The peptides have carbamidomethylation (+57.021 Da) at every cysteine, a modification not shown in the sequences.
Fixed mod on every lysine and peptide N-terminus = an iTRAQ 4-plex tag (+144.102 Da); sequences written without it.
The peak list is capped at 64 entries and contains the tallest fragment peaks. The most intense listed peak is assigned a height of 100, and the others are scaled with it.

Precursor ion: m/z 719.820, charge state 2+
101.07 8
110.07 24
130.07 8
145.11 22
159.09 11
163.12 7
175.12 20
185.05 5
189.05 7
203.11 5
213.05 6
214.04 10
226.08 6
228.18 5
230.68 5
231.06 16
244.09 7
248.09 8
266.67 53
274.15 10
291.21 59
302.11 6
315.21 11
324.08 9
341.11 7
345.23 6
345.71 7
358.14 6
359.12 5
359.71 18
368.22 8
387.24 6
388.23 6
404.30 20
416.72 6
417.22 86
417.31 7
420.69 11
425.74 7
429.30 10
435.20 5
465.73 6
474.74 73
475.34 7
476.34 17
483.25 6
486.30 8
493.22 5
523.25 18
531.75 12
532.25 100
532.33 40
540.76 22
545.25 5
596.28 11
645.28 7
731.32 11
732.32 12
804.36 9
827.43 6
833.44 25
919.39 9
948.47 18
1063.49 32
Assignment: KDWDDDQND (0.98)
Molecular formula: C54[13C]6H87N15[15N]2O24; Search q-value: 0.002; Residues whose order the peaks leave open: W3-D4, N8-D9
Marked peaks:
101.07 8 Q immonium
110.07 24 unknown
130.07 8 unknown
145.11 22 tag ion
159.09 11 W immonium
163.12 7 unknown
175.12 20 unknown
185.05 5 unknown
189.05 7 unknown
203.11 5 unknown
213.05 6 unknown
214.04 10 unknown
226.08 6 unknown
228.18 5 unknown
230.68 5 unknown
231.06 16 y2-NH3
244.09 7 internal DQ
248.09 8 y2
266.67 53 unknown
274.15 10 unknown
291.21 59 unknown
302.11 6 internal DW
315.21 11 unknown
324.08 9 unknown
341.11 7 unknown
345.23 6 unknown
345.71 7 unknown
358.14 6 y3-H2O
359.12 5 y3-NH3
359.71 18 unknown
368.22 8 unknown
387.24 6 unknown
388.23 6 unknown
404.30 20 unknown
416.72 6 unknown
417.22 86 b4²⁺
417.31 7 b1
420.69 11 unknown
425.74 7 unknown
429.30 10 unknown
435.20 5 unknown
465.73 6 b5-H2O²⁺
474.74 73 b5²⁺
475.34 7 unknown
476.34 17 unknown
483.25 6 unknown
486.30 8 unknown
493.22 5 unknown
523.25 18 b6-H2O²⁺
531.75 12 unknown
532.25 100 b6²⁺
532.33 40 b2
540.76 22 unknown
545.25 5 unknown
596.28 11 b7²⁺
645.28 7 unknown
731.32 11 unknown
732.32 12 unknown
804.36 9 unknown
827.43 6 unknown
833.44 25 b4
919.39 9 unknown
948.47 18 b5
1063.49 32 b6

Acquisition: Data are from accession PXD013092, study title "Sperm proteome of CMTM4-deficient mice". Biological source: Mus musculus. The sample: material: sperm; itraq mix: Cmtm4 knockout and wild type. Digestion was done with trypsin. Mass spectrometer used: Q Exactive.